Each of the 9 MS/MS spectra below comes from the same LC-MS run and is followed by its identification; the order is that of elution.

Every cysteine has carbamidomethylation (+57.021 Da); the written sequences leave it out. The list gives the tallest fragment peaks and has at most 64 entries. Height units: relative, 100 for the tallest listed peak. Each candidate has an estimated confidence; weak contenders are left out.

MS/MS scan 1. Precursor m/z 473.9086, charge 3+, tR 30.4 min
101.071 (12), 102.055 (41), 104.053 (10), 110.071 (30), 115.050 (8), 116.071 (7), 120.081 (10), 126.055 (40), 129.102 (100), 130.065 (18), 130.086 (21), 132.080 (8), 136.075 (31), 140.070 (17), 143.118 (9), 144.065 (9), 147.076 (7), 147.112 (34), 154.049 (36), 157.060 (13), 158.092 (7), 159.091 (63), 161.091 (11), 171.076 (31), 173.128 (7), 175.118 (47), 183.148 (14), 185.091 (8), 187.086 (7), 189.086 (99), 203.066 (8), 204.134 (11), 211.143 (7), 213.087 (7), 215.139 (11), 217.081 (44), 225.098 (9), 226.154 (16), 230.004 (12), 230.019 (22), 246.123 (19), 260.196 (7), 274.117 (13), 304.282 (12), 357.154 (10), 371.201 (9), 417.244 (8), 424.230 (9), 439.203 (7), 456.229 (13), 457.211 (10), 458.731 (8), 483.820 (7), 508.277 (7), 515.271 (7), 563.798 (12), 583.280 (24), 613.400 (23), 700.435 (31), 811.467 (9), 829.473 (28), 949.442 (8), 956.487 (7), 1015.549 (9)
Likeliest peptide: SETSWESPKQIK
Match confidence: confident
Alternative assignments: none found
Mods: none; Elemental formula: C62H98N16O22; Share of listed intensity explained: 44%; Bonds covered: 7 of 11; Species: Homo sapiens
Annotated peaks:
101.07 → imm. Q
102.06 → imm. E
129.10 → y1-18
130.09 → y1-17
147.11 → y1
159.09 → imm. W
189.09 → a2
217.08 → b2
260.20 → y2
508.28 → y8^2+
613.40 → y5
700.44 → y6
811.47 → y7-18
829.47 → y7
1015.55 → y8

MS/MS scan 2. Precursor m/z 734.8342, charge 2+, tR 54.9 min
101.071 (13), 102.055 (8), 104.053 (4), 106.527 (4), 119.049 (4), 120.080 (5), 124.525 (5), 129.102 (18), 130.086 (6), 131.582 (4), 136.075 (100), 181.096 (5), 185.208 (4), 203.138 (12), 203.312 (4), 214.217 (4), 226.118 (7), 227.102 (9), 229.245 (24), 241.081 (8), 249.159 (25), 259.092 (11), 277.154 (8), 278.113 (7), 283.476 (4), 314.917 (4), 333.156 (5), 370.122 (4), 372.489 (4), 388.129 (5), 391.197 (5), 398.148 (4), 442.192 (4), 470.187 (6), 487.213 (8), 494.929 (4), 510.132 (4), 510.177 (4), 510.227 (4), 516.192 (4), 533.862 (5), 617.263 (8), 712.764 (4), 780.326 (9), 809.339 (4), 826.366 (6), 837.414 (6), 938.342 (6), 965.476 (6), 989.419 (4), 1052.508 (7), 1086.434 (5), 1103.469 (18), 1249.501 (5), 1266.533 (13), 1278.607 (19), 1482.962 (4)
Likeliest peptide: DKENPNQYNYIA
Match confidence: probable
Alternative assignments: none found
Mods: none; Elemental formula: C64H93N17O23; Share of listed intensity explained: 47%; Bonds covered: 5 of 11; Species: Homo sapiens
Annotated peaks:
101.07 → imm. Q
102.06 → imm. E
136.08 → imm. Y
203.14 → y2
226.12 → b2-18
227.10 → b2-17
391.20 → int. NYI
470.19 → b4-17
487.21 → b4
617.26 → int. PNQYN
780.33 → int. PNQYNY
809.34 → b7-17
826.37 → b7
989.42 → b8
1103.47 → b9
1249.50 → b10-17
1266.53 → b10

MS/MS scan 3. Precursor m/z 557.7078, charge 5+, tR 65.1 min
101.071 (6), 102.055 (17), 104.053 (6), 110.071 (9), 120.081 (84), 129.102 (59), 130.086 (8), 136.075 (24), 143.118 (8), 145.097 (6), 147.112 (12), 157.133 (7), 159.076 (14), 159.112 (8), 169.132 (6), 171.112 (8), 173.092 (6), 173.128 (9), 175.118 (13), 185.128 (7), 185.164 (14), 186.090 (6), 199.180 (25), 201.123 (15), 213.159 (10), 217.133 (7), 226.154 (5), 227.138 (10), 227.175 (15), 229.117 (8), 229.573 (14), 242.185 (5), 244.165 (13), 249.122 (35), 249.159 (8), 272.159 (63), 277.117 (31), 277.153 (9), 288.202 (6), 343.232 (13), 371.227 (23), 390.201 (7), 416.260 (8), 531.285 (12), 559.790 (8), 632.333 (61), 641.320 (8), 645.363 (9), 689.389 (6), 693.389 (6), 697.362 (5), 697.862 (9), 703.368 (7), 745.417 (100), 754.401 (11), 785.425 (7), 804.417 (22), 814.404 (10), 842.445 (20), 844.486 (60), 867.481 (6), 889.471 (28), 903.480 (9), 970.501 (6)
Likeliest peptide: ILRPGGCLFLKEPVETAVDNNSKVK
Match confidence: probable
Alternative assignments: none found
Mods: only the fixed ones; Elemental formula: C123H206N34O37S; Share of listed intensity explained: 26%; Bonds covered: 7 of 24; Species: Homo sapiens
Annotated peaks:
102.06 → imm. E
120.08 → imm. F
129.10 → y1-18
130.09 → y1-17
147.11 → y1
199.18 → a2
227.18 → b2
689.39 → y6
754.40 → b7
804.42 → y7
867.48 → b8
903.48 → y8
Likely interfering peptide: FELYFQGPSSNKPR (3+, m/z 557.28): y1 175.12, b2 277.12, b3 390.20, y7 785.43, y8 842.45, y9 970.50

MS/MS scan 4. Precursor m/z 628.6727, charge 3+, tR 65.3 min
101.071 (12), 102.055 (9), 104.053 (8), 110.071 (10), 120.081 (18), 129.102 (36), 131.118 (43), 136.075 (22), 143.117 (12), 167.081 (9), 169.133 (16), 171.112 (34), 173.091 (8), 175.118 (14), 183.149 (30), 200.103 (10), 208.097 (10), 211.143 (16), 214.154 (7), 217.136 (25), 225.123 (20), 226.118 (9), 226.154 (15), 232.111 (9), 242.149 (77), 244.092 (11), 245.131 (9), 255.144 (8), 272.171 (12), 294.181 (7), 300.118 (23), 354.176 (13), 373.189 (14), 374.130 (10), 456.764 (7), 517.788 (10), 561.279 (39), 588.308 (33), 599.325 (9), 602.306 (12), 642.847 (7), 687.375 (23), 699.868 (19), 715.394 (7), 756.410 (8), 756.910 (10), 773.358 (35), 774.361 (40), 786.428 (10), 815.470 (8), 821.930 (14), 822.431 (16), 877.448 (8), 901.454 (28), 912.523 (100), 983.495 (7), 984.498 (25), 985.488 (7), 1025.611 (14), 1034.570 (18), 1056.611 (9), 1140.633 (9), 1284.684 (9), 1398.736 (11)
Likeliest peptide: IQMINGSDLPKVSTQPR
Match confidence: confident
Alternative assignments: none found
Mods: none; Elemental formula: C80H138N24O26S; Share of listed intensity explained: 42%; Bonds covered: 12 of 16; Species: Homo sapiens
Annotated peaks:
101.07 → imm. Q
104.05 → imm. M
175.12 → y1
214.15 → a2
225.12 → b2-17
242.15 → b2
255.14 → y2-17
272.17 → y2
373.19 → b3
374.13 → int. NGSD
456.76 → y8^2+
588.31 → y5
642.85 → y12^2+
687.38 → y6
699.87 → y13^2+
756.41 → y14^2+
756.91 → y14^2+ isotope
815.47 → y7
821.93 → y15^2+
822.43 → y15^2+ isotope
877.45 → y16-17^2+
912.52 → y8
1025.61 → y9
1140.63 → y10
1284.68 → y12
1398.74 → y13

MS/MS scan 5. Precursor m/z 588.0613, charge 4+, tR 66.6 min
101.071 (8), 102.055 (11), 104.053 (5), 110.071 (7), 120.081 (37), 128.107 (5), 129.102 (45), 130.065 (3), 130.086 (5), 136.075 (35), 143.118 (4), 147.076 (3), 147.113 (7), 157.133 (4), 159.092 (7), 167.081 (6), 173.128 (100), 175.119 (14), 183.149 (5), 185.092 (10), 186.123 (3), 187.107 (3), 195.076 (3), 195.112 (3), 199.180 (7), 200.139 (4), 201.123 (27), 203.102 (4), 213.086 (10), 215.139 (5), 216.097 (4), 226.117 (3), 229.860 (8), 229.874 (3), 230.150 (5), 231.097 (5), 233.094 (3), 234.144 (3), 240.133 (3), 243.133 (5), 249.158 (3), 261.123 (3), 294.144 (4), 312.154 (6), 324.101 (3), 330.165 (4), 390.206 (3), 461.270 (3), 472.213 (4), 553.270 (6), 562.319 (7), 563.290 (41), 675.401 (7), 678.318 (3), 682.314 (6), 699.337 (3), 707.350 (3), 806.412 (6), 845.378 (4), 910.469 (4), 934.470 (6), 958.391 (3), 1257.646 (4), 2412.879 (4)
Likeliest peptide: SLETVYLERNPLQKDPQYR
Match confidence: probable
Alternative assignments: none found
Mods: none; Elemental formula: C104H165N29O33; Share of listed intensity explained: 54%; Bonds covered: 8 of 18; Species: Homo sapiens
Annotated peaks:
101.07 → imm. Q
102.06 → imm. E
136.08 → imm. Y
173.13 → a2
175.12 → y1
185.09 → int. DP-28
201.12 → b2
203.10 → int. ET-28
213.09 → int. DP
215.14 → int. LE-28
226.12 → int. PQ
231.10 → int. ET
243.13 → int. LE
312.15 → b3-18
330.17 → b3
563.29 → y4
678.32 → y5
806.41 → y6
910.47 → y14^2+
934.47 → y7

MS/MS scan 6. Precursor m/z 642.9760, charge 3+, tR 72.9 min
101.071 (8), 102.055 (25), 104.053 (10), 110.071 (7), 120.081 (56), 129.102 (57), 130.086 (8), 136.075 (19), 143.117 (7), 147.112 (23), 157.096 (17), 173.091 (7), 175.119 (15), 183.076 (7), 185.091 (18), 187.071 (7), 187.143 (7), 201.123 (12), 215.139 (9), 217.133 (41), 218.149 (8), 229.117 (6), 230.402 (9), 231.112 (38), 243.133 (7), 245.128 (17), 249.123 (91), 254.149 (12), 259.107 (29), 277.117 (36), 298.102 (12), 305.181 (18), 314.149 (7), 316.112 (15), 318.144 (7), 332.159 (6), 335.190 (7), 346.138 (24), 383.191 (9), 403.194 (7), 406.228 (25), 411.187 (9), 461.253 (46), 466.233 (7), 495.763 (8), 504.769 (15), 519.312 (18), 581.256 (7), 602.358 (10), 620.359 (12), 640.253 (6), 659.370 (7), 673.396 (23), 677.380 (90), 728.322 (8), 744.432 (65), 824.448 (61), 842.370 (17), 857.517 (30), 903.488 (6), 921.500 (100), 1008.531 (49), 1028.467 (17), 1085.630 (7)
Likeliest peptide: EGLENDLKSVNFDMTSK
Match confidence: probable
Alternative assignments: none found
Mods: none; Elemental formula: C81H131N21O31S; Share of listed intensity explained: 19%; Bonds covered: 8 of 16; Species: Homo sapiens
Annotated peaks:
102.06 → a1
104.05 → imm. M
120.08 → imm. F
129.10 → y1-18
130.09 → y1-17
147.11 → y1
187.07 → b2
335.19 → y3
411.19 → b4-18
466.23 → y4
581.26 → y5
640.25 → b6-18
728.32 → y6
842.37 → y7
1028.47 → y9

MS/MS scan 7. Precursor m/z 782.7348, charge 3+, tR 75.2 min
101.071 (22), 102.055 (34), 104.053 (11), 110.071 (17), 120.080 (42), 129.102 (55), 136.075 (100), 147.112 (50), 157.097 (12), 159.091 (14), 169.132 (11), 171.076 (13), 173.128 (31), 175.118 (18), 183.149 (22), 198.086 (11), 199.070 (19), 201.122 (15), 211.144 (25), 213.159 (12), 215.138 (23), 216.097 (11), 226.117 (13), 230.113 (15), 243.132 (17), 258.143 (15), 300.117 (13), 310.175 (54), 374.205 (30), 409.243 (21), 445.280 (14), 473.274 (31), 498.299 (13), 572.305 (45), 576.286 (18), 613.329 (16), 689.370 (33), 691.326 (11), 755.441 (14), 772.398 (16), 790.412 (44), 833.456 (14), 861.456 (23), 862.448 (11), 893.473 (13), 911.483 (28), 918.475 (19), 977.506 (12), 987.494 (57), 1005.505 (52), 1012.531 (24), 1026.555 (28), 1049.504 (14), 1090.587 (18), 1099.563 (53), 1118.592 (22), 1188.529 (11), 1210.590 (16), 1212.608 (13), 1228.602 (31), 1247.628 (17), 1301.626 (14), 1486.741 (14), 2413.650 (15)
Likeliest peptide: GRTFNLTAGSLESTEPIYVYK
Match confidence: confident
Alternative assignments: none found
Mods: none; Elemental formula: C106H164N26O34; Share of listed intensity explained: 74%; Bonds covered: 14 of 20; Species: Homo sapiens
Annotated peaks:
102.06 → imm. E
120.08 → imm. F
129.10 → y1-18
136.08 → imm. Y
147.11 → y1
173.13 → int. SL-28
183.15 → int. PI-28
198.09 → int. AGS-18
201.12 → int. SL
211.14 → int. PI
215.14 → int. LT
216.10 → int. AGS
230.11 → int. TAG
243.13 → int. LE
258.14 → int. GSL
310.18 → y2
374.21 → int. PIY
409.24 → y3
473.27 → int. PIYV
572.31 → y4
576.29 → b5
689.37 → b6
790.41 → b7
833.46 → a8
861.46 → b8
893.47 → y7-18
911.48 → y7
918.48 → b9
977.51 → a10
987.49 → b10-18
1005.51 → b10
1012.53 → y8
1099.56 → y9
1118.59 → b11
1210.59 → y10-18
1228.60 → y10
1247.63 → b12

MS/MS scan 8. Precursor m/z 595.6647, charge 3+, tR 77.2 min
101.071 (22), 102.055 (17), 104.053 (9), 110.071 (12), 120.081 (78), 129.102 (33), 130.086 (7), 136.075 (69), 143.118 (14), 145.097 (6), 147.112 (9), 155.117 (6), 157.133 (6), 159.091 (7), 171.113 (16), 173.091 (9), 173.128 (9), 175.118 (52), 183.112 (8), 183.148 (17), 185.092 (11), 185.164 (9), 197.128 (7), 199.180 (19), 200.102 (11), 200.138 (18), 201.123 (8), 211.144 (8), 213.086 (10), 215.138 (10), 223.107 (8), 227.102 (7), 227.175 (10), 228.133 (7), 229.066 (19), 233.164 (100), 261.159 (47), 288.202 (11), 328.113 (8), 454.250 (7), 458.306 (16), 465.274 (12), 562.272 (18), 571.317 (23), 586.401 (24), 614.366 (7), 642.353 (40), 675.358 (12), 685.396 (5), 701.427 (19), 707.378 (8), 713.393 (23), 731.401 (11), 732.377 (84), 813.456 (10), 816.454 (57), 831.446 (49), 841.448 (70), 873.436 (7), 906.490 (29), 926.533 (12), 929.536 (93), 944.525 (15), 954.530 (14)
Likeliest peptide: RSVLDAAQIVGLNCLR
Match confidence: confident
Alternative assignments: none found
Mods: only the fixed ones; Elemental formula: C75H133N25O23S; Share of listed intensity explained: 33%; Bonds covered: 10 of 15; Species: Homo sapiens
Annotated peaks:
101.07 → imm. Q
175.12 → y1
288.20 → y2
562.27 → y4
571.32 → b5
642.35 → b6
675.36 → y5
685.40 → a7
713.39 → b7
732.38 → y6
813.46 → a8
831.45 → y7
841.45 → b8
926.53 → a9
944.53 → y8
954.53 → b9

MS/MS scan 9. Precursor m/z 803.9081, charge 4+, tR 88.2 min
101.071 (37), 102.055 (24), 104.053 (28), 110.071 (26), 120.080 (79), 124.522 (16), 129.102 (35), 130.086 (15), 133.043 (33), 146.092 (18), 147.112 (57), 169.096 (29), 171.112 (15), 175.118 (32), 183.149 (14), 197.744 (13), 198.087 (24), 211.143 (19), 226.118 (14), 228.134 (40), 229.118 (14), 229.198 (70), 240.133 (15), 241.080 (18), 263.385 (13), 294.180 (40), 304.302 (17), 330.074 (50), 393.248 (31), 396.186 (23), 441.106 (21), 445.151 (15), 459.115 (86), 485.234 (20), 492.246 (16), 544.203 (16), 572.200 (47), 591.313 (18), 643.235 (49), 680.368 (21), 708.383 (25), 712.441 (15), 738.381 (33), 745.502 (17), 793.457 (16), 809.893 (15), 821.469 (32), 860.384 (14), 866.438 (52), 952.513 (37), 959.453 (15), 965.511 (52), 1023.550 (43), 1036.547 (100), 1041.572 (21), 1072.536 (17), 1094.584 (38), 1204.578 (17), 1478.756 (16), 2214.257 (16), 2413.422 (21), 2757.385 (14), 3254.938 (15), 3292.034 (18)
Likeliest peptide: HLEEHVDVLMTSNIVQCLAAMLDTVVFK
Match confidence: probable
Alternative assignments: none found
Mods: only the fixed ones; Elemental formula: C141H230N36O43S3; Share of listed intensity explained: 35%; Bonds covered: 12 of 27; Species: Homo sapiens
Annotated peaks:
101.07 → imm. Q
102.06 → imm. E
104.05 → imm. M
110.07 → imm. H
120.08 → imm. F
129.10 → y1-18
130.09 → y1-17
133.04 → imm. C(cam)
147.11 → y1
294.18 → y2
393.25 → y3
708.38 → y6
809.89 → b14^2+
821.47 → y7
860.38 → b7
952.51 → y8
959.45 → b8
1023.55 → y9
1072.54 → b9
1094.58 → y10

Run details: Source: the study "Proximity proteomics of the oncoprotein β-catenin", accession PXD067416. Biological source: Homo sapiens. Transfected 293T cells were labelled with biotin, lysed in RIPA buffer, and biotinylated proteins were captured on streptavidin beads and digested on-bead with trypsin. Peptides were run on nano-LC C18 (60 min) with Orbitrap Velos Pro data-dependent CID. Conditions of this sample: strain: HEK293T; material: cells, streptavidin pull-down of biotinylated proteins; treatment: biotin; dose: 500 µM biotin; time: 3 h biotin labelling; medium: DMEM with 10% fetal bovine serum. Enzyme: trypsin. For these measurements the instrument was LTQ Orbitrap Velos and fragmentation was done by HCD.